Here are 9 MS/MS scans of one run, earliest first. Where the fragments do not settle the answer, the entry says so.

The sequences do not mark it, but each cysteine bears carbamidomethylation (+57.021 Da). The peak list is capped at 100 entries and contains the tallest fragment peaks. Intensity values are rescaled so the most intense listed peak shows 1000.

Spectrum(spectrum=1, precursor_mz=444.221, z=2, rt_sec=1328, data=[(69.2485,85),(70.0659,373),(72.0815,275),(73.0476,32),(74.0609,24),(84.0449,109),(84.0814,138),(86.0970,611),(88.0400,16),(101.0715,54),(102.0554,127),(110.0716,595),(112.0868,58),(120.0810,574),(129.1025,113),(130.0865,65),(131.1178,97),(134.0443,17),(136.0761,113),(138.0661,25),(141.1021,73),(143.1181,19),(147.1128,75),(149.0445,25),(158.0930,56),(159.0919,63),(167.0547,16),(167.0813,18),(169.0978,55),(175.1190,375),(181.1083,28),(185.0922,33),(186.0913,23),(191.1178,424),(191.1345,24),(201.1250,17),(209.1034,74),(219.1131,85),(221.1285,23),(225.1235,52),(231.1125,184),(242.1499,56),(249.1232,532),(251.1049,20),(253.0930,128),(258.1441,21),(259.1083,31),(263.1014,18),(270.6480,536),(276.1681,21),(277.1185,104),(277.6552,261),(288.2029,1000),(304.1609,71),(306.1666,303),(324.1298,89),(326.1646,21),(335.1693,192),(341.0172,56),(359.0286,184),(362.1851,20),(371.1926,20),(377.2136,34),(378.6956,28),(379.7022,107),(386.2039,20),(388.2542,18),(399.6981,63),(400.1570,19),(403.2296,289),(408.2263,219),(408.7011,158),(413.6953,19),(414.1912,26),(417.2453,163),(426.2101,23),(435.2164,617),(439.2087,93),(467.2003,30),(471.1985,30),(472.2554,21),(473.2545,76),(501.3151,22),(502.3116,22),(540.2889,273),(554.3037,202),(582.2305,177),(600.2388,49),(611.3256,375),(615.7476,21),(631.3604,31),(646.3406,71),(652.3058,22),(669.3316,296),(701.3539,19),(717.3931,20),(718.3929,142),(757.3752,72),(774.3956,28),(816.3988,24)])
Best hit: AFDHIER, probability 90% / EFAHDIR, probability 5%
Ions assigned (best match):
| m/z | ion |
|---|---|
| 435.2164 | precursor-H2O^2+ |
| 86.0970 | immonium L/I |
| 110.0716 | immonium H |
| 120.0810 | immonium F |
| 191.1178 | a2 |
| 175.1190 | y1 |
| 669.3316 | y5 |
| 277.6552 | y4^2+ |
| 554.3037 | y4 |
| 335.1693 | y5^2+ |
| 417.2453 | y3 |
| 408.7011 | y6^2+ |
| 102.0554 | immonium E |
| 84.0449 | immonium E-H2O |
| 219.1131 | b2 |
| 304.1609 | y2 |
| 399.6981 | y6-H2O^2+ |
| 112.0868 | immonium R-NH3 |
| 158.0930 | y1-NH3 |
| 471.1985 | b4 |
| 816.3988 | y6 |
| 652.3058 | y5-NH3 |
| 326.1646 | y5-H2O^2+ |
| 88.0400 | immonium D |
Likely also present: LQEELQK (2+), giving y1 147.1128, b2 242.1499, b3 371.1926, y3 388.2542, y5 646.3406, y6 774.3956

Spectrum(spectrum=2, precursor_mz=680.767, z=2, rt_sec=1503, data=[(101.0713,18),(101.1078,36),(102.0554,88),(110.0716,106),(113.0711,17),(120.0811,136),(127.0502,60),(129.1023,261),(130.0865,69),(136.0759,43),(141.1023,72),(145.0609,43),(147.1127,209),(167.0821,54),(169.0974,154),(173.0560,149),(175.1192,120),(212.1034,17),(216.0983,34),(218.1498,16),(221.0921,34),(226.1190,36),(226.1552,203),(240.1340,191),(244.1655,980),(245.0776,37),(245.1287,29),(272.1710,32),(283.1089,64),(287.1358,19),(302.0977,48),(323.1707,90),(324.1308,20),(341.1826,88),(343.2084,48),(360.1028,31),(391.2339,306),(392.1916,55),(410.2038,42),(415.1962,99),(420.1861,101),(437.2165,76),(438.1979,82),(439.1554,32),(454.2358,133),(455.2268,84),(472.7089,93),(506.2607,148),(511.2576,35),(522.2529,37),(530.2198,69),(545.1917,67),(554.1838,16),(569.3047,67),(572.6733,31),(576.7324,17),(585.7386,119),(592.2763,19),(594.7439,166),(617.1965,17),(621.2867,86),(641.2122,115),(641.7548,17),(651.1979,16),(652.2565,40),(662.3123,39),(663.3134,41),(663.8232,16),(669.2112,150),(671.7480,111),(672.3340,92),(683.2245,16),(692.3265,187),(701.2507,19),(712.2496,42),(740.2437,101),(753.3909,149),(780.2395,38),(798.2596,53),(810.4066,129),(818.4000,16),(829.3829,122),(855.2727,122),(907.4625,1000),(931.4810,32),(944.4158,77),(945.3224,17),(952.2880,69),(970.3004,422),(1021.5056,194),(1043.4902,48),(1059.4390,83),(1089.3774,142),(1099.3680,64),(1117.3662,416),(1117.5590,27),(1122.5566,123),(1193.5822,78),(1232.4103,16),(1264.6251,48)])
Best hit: no peptide assigned

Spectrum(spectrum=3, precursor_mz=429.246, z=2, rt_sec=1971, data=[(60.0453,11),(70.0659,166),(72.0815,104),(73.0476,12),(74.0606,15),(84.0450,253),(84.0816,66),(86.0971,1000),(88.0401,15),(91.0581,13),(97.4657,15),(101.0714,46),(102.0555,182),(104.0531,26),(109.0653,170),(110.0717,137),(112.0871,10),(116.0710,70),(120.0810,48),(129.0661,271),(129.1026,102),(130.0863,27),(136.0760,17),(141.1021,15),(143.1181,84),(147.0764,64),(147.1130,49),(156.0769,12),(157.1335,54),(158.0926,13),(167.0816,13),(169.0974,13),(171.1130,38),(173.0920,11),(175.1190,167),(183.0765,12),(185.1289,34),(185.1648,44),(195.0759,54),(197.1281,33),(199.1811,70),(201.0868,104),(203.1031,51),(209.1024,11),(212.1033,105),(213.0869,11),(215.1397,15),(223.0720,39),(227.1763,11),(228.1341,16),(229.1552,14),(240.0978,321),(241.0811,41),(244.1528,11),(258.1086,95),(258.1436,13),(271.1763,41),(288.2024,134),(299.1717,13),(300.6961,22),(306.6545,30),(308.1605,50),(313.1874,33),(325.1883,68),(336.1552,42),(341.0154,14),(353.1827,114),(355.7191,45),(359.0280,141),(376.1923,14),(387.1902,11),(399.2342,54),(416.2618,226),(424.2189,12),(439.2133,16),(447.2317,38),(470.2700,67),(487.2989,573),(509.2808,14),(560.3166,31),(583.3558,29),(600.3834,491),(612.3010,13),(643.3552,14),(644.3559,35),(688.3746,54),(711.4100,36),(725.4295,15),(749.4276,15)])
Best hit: EQLAQLR, probability 85% / anything else, probability 15%
Ions assigned:
| m/z | ion |
|---|---|
| 86.0971 | immonium L/I |
| 487.2989 | y4 |
| 600.3834 | y5 |
| 240.0978 | b2-H2O |
| 84.0450 | immonium E-H2O |
| 416.2618 | y3 |
| 102.0555 | a1 |
| 175.1190 | y1 |
| 288.2024 | y2 |
| 353.1827 | b3-H2O |
| 258.1086 | b2 |
| 470.2700 | y4-NH3 |
| 157.1335 | internal LA-CO |
| 399.2342 | y3-NH3 |
| 101.0714 | immonium Q |
| 241.0811 | b2-NH3 |
| 271.1763 | y2-NH3 |
| 711.4100 | y6-NH3 |
| 185.1289 | internal LA |
| 313.1874 | internal QLA |
| 583.3558 | y5-NH3 |
| 300.6961 | y5^2+ |
| 158.0926 | y1-NH3 |
| 424.2189 | b4-H2O |
| 244.1528 | y4^2+ |
| 112.0871 | immonium R-NH3 |

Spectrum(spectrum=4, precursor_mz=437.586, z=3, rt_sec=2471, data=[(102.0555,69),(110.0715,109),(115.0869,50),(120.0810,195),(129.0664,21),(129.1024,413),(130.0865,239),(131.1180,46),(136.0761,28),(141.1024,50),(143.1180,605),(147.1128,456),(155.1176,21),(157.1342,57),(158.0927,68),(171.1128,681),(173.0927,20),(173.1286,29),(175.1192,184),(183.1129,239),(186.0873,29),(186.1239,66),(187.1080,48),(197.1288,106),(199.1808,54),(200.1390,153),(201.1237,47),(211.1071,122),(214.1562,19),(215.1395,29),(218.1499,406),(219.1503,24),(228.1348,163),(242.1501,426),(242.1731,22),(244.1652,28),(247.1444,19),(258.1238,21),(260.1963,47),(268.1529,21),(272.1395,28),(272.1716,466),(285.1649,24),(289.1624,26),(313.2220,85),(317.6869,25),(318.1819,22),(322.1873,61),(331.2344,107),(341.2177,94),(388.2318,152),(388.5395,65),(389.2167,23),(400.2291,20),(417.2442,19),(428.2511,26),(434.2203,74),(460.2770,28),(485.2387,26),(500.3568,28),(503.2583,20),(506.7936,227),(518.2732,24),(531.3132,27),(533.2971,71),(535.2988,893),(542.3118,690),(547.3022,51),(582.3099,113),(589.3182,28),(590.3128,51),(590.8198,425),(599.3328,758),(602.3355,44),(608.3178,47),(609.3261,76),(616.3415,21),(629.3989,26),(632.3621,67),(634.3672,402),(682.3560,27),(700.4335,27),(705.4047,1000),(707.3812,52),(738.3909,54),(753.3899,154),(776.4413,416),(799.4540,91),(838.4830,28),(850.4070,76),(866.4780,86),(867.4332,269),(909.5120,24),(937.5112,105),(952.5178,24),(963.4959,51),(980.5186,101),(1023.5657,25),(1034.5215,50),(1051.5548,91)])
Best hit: no peptide assigned
A peptide near this m/z would explain some peaks: VAAVFVNR (2+), giving b2 171.1128, y1 175.1192, b3 242.1501, y2 289.1624, b4 341.2177, y3 388.2318, y4 535.2988, y5 634.3672, y6 705.4047, y7 776.4413

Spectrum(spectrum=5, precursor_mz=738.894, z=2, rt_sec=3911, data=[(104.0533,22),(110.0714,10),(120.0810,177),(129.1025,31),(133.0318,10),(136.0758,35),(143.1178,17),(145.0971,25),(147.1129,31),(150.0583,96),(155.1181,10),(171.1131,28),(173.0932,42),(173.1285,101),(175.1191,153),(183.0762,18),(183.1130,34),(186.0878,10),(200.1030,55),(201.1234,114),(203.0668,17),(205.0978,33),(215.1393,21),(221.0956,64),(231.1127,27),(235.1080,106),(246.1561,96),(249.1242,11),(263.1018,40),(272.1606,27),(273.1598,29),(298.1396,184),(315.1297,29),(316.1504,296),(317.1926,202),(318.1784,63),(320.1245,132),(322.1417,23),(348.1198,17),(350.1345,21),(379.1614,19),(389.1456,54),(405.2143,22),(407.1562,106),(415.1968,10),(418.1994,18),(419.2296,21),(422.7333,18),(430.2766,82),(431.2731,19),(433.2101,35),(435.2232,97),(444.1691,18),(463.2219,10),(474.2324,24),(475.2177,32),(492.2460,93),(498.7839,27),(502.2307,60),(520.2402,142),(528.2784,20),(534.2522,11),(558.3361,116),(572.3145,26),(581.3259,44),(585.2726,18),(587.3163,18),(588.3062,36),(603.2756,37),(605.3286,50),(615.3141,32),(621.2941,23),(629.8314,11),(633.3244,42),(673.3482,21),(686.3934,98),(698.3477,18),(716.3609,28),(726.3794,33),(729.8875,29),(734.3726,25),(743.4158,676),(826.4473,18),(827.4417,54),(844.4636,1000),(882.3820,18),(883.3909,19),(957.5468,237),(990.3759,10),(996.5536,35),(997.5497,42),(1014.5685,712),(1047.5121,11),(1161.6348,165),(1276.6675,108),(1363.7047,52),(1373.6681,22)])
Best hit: unknown

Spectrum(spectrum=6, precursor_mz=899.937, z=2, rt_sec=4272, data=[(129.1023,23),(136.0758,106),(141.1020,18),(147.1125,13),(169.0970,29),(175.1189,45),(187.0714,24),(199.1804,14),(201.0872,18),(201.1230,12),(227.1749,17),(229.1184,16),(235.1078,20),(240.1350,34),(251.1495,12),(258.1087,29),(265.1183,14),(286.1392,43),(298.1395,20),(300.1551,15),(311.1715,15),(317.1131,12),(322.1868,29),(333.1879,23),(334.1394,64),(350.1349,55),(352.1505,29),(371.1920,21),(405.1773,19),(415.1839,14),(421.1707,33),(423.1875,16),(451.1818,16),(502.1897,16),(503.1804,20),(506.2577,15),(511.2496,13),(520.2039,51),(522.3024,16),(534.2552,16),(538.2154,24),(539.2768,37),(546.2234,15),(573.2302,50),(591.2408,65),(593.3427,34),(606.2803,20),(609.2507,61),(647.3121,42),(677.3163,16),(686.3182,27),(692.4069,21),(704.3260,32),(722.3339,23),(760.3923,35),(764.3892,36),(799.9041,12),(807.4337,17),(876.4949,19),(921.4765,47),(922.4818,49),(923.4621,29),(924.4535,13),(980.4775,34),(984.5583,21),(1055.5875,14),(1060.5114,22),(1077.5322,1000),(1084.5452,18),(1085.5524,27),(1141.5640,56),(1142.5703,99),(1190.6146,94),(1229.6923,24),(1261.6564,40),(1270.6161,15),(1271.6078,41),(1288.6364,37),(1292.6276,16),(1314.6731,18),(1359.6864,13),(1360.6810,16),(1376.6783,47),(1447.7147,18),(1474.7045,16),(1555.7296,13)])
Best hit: STYADALPGYINAETGR, probability 98%
Ions assigned:
| m/z | ion |
|---|---|
| 1077.5322 | y10 |
| 136.0758 | immonium Y |
| 1190.6146 | y11 |
| 591.2408 | b6-H2O |
| 334.1394 | b3-H2O |
| 609.2507 | b6 |
| 350.1349 | internal YAD |
| 520.2039 | b5-H2O |
| 1376.6783 | y13 |
| 175.1189 | y1 |
| 647.3121 | y6 |
| 1261.6564 | y12 |
| 539.2768 | y10^2+ |
| 760.3923 | y7 |
| 980.4775 | y9 |
| 421.1707 | internal YADA |
| 704.3260 | b7-H2O |
| 258.1087 | internal ADA |
| 352.1505 | b3 |
| 923.4621 | y8 |
| 187.0714 | internal AD |
| 538.2154 | b5 |
| 722.3339 | b7 |
| 333.1879 | y3 |
| 1060.5114 | y10-NH3 |
| 371.1920 | internal ADAL |
| 235.1078 | internal YA |
| 405.1773 | b4-H2O |
| 201.0872 | internal AE |
| 1447.7147 | y14 |
| 423.1875 | b4 |
| 451.1818 | internal TYAD |
| 300.1551 | internal DAL |
| 265.1183 | internal TY |

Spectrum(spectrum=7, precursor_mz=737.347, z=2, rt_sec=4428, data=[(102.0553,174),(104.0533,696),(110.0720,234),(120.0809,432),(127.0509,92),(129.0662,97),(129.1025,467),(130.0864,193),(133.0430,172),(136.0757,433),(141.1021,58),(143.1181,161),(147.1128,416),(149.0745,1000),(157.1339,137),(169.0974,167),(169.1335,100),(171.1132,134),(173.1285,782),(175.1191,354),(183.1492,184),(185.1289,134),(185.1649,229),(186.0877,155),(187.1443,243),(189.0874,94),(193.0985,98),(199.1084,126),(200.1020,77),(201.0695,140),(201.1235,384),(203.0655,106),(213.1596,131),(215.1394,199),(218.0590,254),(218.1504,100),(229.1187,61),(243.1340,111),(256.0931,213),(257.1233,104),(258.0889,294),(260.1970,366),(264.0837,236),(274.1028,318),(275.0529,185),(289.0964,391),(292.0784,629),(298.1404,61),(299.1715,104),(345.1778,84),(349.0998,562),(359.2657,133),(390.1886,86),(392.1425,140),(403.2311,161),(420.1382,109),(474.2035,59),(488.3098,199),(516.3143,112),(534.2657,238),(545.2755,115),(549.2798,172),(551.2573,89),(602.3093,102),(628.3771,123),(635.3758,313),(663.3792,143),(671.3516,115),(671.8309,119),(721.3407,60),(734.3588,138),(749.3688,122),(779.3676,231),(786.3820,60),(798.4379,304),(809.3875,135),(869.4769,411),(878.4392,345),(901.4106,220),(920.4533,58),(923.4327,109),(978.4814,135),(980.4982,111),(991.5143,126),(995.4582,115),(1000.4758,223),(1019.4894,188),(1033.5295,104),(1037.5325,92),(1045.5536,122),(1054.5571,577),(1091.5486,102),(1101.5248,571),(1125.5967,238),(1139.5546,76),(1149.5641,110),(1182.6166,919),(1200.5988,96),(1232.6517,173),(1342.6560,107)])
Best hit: unassigned

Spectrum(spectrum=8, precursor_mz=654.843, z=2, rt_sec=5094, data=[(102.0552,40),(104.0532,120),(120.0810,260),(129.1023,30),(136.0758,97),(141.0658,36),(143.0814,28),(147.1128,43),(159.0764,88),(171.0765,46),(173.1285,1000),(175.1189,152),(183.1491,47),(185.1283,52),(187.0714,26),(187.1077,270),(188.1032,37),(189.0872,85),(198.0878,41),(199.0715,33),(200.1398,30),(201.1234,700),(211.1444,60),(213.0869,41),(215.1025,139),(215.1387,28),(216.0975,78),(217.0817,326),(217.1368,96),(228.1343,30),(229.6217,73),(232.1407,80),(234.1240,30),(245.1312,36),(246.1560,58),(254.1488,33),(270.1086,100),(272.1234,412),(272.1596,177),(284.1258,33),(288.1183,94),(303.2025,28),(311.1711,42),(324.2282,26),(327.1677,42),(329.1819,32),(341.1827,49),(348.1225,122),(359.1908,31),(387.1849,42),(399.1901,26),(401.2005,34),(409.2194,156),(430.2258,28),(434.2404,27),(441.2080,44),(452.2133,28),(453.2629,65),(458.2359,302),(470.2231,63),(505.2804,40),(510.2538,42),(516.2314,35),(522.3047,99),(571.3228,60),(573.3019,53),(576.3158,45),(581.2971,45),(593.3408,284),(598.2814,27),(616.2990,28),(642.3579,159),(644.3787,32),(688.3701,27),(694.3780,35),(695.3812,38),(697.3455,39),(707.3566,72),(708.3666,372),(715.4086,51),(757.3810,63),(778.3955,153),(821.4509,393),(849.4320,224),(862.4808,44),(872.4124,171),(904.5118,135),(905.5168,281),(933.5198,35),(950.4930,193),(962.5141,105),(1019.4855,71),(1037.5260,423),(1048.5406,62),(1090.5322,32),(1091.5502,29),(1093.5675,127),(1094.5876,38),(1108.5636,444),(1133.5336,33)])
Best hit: unassigned
A peptide near this m/z would explain some peaks: SEMLAAMAAMGVK (2+), giving y1 147.1128, b2 217.0817, y3 303.2025, b3 348.1225, y4 434.2404, y5 505.2804, y6 576.3158, y7 707.3566, y8 778.3955, y9 849.4320, y10 962.5141

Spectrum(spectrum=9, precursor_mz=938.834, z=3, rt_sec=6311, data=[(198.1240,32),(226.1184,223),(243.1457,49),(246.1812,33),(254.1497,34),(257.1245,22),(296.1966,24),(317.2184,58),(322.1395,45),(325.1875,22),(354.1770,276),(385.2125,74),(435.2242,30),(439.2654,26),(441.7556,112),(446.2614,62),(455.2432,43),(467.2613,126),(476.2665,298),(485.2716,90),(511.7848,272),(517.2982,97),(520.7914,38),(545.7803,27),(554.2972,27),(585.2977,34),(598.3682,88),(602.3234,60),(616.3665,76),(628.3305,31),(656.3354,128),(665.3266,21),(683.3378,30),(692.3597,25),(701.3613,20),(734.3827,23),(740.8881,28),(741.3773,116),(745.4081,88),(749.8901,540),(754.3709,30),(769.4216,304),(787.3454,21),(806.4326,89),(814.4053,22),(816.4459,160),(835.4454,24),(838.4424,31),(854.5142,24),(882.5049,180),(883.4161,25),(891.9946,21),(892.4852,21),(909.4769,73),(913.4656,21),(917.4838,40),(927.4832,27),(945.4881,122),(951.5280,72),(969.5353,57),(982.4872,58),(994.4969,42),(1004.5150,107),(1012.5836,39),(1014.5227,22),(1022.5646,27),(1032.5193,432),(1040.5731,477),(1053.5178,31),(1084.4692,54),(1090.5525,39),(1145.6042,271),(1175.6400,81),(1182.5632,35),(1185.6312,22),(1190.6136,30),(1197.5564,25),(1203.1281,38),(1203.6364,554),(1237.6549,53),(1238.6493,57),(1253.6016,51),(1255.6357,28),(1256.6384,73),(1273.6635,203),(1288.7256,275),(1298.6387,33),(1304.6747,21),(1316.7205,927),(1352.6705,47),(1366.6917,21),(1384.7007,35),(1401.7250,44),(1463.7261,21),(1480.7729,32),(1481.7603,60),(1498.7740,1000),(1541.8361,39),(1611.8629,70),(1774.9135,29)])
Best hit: none found
A peptide near this m/z would explain some peaks: VPHATEVPYPVQMEPNLVIEFYSR (3+), giving b7 734.3827, y6 814.4053, b9 994.4969, b11 1190.6136, y10 1237.6549, y11 1366.6917

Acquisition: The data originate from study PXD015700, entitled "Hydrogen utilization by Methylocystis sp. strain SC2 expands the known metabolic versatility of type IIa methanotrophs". The sample was obtained from Methylocystis hydrogenophila. Sample details: strain: SC2; material: cells. Proteolytic enzyme: trypsin. Analysis was carried out on Q Exactive.